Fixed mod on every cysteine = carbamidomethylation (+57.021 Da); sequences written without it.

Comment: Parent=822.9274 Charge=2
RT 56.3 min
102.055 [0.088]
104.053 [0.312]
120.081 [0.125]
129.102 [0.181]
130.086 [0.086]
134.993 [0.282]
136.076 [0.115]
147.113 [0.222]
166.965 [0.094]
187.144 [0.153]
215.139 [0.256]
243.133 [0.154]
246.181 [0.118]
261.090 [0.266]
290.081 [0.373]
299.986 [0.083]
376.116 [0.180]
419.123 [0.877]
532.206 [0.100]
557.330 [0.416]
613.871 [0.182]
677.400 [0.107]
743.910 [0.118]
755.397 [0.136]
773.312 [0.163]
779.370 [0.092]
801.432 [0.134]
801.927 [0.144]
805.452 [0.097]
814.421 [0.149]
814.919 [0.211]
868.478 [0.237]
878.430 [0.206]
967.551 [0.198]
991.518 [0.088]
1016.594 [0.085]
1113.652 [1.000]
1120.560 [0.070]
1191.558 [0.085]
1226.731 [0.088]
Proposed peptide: [Carbamyl]-DMELPTEKEVALVK [confident]
Mods: carbamylation on the N-terminus; Elemental formula: C71H121N17O25S; Monoisotopic mass: 1643.8440 Da; Precursor mass error: -2.3 ppm; Intensity explained: 65%; Bonds covered: 7 of 13; From protein: Microtubule-associated protein 4 (MAP4, P27816); Measured neutral mass: 1643.840 Da; Order not fixed by the main ion series: T6-L12
What each peak is:
102.055  immonium E
104.053  immonium M
129.102  y1-H2O
130.086  y1-NH3
147.113  y1
215.139  int EL-CO
243.133  int EL
246.181  y2
261.090  int ME
290.081  b2
419.123  b3
532.206  b4
557.330  y10(2+)
613.871  y11(2+)
743.910  y13(2+)
814.421  precursor-NH3(2+)
814.919  precursor-NH3(2+)+i
1016.594  y9
1113.652  y10
1226.731  y11

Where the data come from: Organism(s): Homo sapiens. The sample: run type: fraction series; material: ureter tissue; clinical group: healthy; extract: whole tissue protein extract, OFFGel isoelectric focusing prefractionation, tryptic digest; method: Q Exactive, 120 min reversed-phase gradient, DDA; fraction: OFFGel fraction 1. enzyme=trypsin. For these spectra the fragmentation method was HCD.